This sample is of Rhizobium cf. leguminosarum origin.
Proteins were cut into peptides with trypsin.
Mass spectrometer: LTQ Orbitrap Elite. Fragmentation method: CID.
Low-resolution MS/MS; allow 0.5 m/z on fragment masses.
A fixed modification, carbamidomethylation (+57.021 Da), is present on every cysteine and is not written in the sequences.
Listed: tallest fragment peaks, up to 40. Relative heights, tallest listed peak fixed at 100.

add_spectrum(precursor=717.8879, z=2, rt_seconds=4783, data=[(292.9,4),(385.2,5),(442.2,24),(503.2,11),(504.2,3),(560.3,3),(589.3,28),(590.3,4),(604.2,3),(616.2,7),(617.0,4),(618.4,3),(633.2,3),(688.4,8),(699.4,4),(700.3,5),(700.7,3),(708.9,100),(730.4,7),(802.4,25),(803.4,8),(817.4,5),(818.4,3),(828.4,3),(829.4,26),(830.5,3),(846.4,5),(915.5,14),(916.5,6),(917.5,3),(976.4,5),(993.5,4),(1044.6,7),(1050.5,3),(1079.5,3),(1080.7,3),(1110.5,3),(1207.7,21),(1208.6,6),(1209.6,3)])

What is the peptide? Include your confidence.
QVYEINVFGPIR
Certainty: 0.99
Other candidates: none

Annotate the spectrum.
385.2: y3, 442.2: y4, 503.2: b4-NH3, 504.2: b4-NH3+i, 589.3: y5, 590.3: y5+i, 616.2: b5-NH3, 633.2: b5, 688.4: y6, 708.9: precursor-H2O(2+), 730.4: b6-NH3, 802.4: y7, 803.4: y7+i, 828.4: b7-H2O, 829.4: b7-NH3, 830.5: b7-NH3+i, 846.4: b7, 915.5: y8, 916.5: y8+i, 976.4: b8-NH3, 993.5: b8, 1044.6: y9, 1050.5: b9, 1207.7: y10, 1208.6: y10+i

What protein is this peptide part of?
SDR family oxidoreductase (A4U53_03805, A0A179BM49, Rhizobium leguminosarum), residues 106 to 117 (not unique: other genes encoding it, 6).

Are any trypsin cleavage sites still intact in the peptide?
Missed cleavages: none.

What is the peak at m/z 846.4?
The signal at m/z 846.4 corresponds to b7, namely the first 7 residues (QVYEINV), charge 1+.

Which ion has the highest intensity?
mz=708.9; ion=precursor-H2O(2+); description=the whole peptide after loss of water